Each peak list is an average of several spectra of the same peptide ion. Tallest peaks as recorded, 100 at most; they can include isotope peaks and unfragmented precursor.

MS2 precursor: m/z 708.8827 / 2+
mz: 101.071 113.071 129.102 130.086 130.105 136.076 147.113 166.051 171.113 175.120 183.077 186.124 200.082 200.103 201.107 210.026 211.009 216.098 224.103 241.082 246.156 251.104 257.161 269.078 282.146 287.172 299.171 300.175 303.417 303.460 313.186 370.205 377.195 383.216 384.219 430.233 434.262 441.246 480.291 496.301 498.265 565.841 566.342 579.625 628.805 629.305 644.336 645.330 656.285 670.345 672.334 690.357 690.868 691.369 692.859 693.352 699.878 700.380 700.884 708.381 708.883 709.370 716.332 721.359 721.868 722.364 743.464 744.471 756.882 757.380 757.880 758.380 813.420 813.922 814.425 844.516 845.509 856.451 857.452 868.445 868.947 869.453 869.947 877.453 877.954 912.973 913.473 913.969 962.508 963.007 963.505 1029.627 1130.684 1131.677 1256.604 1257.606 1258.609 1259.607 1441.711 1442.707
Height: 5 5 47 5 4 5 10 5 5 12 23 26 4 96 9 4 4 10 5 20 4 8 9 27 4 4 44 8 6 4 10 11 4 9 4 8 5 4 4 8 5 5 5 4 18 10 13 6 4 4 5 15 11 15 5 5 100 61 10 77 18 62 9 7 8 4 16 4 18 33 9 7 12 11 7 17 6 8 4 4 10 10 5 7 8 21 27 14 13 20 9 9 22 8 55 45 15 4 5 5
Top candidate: [Acetyl]-DETGKTPVLTSVK, 99%
Molecular formula: C61H105N15O23; Matched intensity: 27%; Protein: Aspartate aminotransferase (aspC, P00509); Location: 38-50; Organism: Escherichia coli
Assigned peaks:
y1 147.113
y4 434.262
y7 743.464
y8 844.516
y10 1029.627
y11 1130.684
y11++ 565.841
y1-H2O 129.102
y1-NH3 130.086
b2-H2O 269.078
b6-H2O 656.285
precursor-H2O++ 699.878
precursor++ 708.883
int TGK 287.172
int GKTP 384.219
y1-H2O 13C 130.105
y11++ 13C 566.342
precursor-H2O++ 13C 700.380
precursor-H2O++ 13C2 700.884
y7 13C 744.471
y8 13C 845.509
y11 13C 1131.677

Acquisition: This one is from Escherichia coli. For these spectra the fragmentation method was HCD.